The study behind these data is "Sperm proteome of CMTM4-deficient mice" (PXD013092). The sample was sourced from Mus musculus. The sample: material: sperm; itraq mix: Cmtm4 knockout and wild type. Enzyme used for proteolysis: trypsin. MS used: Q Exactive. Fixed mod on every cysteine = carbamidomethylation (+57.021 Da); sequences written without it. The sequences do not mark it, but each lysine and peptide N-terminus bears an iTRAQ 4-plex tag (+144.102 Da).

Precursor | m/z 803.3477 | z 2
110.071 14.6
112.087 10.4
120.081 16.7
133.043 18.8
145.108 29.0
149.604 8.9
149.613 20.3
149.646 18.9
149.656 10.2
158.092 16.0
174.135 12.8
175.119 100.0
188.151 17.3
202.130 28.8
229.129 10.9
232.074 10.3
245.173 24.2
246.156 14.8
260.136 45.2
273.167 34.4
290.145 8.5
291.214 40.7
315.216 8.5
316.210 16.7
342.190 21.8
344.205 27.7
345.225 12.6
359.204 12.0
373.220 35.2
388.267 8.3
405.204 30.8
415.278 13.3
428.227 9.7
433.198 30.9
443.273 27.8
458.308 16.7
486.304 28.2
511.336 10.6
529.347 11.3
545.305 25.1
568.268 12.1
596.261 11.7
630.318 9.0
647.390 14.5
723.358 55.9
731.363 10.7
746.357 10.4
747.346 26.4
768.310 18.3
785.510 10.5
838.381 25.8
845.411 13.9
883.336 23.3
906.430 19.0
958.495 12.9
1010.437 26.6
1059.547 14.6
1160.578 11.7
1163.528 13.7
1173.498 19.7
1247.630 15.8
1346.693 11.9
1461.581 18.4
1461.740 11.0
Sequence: GACYGDDACFVAR
Probability: 99%
Modifications: only the fixed ones; Molecular formula: C64[13C]3H100N19[15N]O22S2; Intensity explained: 47%; Backbone bonds with an ion: 9 of 12; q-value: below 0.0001; Protein match: Protein phosphatase PTC7 homolog (Pptc7, Q6NVE9); Protein's organism: Mus musculus; Precursor neutral mass: 1604.681 Da
Fragment assignments:
110.071 14.6 ?
112.087 10.4 imm R-NH3
120.081 16.7 imm F
133.043 18.8 imm C(cam)
145.108 29.0 intact tag
149.604 8.9 ?
149.613 20.3 ?
149.646 18.9 ?
149.656 10.2 ?
158.092 16.0 y1-NH3
174.135 12.8 a1
175.119 100.0 y1
188.151 17.3 ?
202.130 28.8 b1
229.129 10.9 y2-NH3
232.074 10.3 int AC
245.173 24.2 a2
246.156 14.8 y2
260.136 45.2 ?
273.167 34.4 b2
290.145 8.5 ?
291.214 40.7 ?
315.216 8.5 ?
316.210 16.7 ?
342.190 21.8 ?
344.205 27.7 ?
345.225 12.6 y3
359.204 12.0 ?
373.220 35.2 ?
388.267 8.3 ?
405.204 30.8 a3
415.278 13.3 ?
428.227 9.7 ?
433.198 30.9 b3
443.273 27.8 ?
458.308 16.7 ?
486.304 28.2 ?
511.336 10.6 ?
529.347 11.3 ?
545.305 25.1 ?
568.268 12.1 a4
596.261 11.7 b4
630.318 9.0 ?
647.390 14.5 ?
723.358 55.9 y6
731.363 10.7 ?
746.357 10.4 ?
747.346 26.4 ?
768.310 18.3 b6
785.510 10.5 ?
838.381 25.8 y7
845.411 13.9 ?
883.336 23.3 b7
906.430 19.0 ?
958.495 12.9 ?
1010.437 26.6 y9
1059.547 14.6 ?
1160.578 11.7 ?
1163.528 13.7 ?
1173.498 19.7 y10
1247.630 15.8 ?
1346.693 11.9 ?
1461.581 18.4 ?
1461.740 11.0 ?